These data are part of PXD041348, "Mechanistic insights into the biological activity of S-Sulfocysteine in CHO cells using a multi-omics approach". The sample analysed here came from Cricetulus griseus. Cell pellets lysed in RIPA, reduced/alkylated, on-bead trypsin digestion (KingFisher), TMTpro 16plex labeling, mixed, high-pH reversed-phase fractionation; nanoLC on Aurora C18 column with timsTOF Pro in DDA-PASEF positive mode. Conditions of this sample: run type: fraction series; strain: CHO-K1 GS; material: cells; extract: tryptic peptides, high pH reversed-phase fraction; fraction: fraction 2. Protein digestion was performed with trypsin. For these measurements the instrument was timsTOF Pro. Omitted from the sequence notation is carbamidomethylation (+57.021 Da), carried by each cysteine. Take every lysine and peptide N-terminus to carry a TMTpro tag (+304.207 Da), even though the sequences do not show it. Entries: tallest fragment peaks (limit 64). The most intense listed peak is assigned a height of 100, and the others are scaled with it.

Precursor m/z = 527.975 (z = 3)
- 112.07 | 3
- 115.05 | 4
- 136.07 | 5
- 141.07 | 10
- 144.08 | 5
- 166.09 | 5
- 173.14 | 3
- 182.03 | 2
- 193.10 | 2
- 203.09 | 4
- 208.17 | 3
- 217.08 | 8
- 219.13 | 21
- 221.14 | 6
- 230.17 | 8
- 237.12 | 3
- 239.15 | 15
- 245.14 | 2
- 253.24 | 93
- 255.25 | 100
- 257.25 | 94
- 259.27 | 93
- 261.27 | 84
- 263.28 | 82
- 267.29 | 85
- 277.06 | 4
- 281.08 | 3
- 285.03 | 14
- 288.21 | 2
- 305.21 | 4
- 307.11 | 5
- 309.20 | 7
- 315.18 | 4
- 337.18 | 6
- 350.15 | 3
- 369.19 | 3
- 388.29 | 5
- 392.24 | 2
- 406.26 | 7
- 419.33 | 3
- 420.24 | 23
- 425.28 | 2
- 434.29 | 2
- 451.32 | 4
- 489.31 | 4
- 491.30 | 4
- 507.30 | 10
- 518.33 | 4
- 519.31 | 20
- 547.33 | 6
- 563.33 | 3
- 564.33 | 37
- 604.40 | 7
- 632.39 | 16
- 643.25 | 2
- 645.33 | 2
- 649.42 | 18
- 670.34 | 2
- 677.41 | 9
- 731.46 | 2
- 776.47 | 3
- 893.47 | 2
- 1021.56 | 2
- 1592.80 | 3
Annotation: 451.32: y1 +K; 420.24: b1 +D; 519.31: b2 +V; 632.39: b3 +L; 731.46: b4 +V; 434.29: y1-NH3; 392.24: a1; 604.40: a3; 305.21: intact tag
Proposed sequence: DVLVNGDNK 0.90
Calculated monoisotopic mass: 1580.9019 Da
Intensity explained: 8%
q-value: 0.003
Precursor neutral mass: 1580.903 Da
Order not shown by the fragments: N5-N8